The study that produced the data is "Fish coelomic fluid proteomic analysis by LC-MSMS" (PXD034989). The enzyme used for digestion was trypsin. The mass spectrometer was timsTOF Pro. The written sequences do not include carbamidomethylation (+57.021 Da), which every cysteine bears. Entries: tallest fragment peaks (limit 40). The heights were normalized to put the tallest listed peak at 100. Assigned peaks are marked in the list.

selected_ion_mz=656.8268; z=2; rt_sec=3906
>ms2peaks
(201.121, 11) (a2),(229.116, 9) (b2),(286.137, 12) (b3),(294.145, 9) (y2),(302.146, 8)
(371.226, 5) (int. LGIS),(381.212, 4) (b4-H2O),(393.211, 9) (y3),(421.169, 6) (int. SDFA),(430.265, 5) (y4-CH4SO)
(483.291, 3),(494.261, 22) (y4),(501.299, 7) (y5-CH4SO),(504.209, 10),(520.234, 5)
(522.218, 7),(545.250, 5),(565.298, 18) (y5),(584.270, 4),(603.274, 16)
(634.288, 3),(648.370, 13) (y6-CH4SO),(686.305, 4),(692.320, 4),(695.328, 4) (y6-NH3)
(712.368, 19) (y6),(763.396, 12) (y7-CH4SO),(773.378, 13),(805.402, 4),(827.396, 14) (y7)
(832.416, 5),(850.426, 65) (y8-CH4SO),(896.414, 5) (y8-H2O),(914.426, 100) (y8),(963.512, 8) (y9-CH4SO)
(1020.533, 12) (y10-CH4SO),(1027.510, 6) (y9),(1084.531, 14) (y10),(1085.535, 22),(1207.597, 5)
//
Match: DLGISDFATVM(ox)K
Match probability: 99%
Alternative assignments: n/a
Formula: C57H93N13O20S; Error: +0.8 ppm; Explained intensity: 77%; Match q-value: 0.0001; Observed mass: 1311.639 Da; Stretches of unproven order: D1-L2, M11-K12